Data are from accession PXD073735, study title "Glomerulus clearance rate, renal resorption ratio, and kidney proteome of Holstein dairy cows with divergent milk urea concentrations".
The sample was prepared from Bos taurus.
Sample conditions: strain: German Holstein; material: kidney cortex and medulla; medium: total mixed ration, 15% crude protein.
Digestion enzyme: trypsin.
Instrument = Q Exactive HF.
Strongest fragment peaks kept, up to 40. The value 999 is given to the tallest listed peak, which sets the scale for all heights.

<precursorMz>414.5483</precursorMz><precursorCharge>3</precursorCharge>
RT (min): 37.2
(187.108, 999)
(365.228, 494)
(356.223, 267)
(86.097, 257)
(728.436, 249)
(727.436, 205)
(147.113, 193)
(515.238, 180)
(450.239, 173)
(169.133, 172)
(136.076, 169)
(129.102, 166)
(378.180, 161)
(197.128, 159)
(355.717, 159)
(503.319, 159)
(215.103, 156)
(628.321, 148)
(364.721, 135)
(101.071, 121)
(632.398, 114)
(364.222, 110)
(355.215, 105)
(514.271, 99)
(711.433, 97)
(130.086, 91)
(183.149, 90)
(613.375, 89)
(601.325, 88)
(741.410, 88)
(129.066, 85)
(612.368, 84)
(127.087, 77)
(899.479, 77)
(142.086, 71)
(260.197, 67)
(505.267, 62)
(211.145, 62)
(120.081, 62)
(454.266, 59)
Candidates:
#1 DVGAGTLLHGC(+71.04)K | 0.99
Modified residues: propionamide on C11 | Calculated monoisotopic mass: 1240.6234 Da | Mass error: -0.3 ppm | Matched intensity: 48% | Species: Bos taurus | Stretches of unproven order: D1-V2, G3-A4, G5-T6, G10-C11
Annotated peaks: 187.108 a_2; 86.097 L/I immonium; 147.113 y_1; 515.238 y_4; 450.239 y_8(2+); 129.102 y_1-H2O; 378.180 y_3; 215.103 b_2; 628.321 y_5; 101.071 int(GA-CO); 514.271 y_10(2+); 130.086 y_1-NH3; 741.410 y_6; 129.066 int(GA); 899.479 y_8; 505.267 y_10-H2O(2+)